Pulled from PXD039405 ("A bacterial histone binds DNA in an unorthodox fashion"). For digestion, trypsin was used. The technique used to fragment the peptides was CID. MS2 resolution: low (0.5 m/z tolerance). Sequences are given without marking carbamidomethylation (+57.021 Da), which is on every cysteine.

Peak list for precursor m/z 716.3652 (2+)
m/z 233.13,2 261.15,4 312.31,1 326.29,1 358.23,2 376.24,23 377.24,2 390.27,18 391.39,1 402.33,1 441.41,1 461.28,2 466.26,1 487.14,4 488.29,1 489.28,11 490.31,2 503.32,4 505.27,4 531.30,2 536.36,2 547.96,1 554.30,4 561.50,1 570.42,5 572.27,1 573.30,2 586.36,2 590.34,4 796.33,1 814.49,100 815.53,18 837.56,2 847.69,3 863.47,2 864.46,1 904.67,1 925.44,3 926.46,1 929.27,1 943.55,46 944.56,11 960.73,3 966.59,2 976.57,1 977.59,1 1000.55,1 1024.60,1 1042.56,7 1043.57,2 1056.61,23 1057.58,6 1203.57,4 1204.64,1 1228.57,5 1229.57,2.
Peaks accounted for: y3 +WGK at 390.27 | y4 +I at 503.32 | y7 +PVD at 814.49 | y8 +E at 943.55 | y9 +I at 1056.61 | y10 +M(ox) at 1203.57 | b3 +DIM(ox) at 376.24 | b4 +I at 489.28 | b9 at 1042.56 | b10 +W at 1228.57 | y8-18 at 925.44 | b3-18 at 358.23 | a4 at 461.28 | a5 at 590.34 | b3 isotope at 377.24 | y3 isotope at 391.39 | b4 isotope at 490.31 | y7 isotope at 815.53 | y8 isotope at 944.56 | b9 isotope at 1043.57 | y9 isotope at 1057.58 | y10 isotope at 1204.64 | b10 isotope at 1229.57
Likeliest peptide: DIM(ox)IEPVDIWGK (secure)
Elemental formula: C65H102N14O20S
Calculated monoisotopic mass: 1430.7116 Da
Share of listed intensity explained: 82%
Backbone bonds with an ion: 7 of 11
From protein: GTPase Der (der, A0A1Z3N8K0)
Location: 47-58
Species: Bdellovibrio bacteriovorus
Precursor neutral mass: 1430.716 Da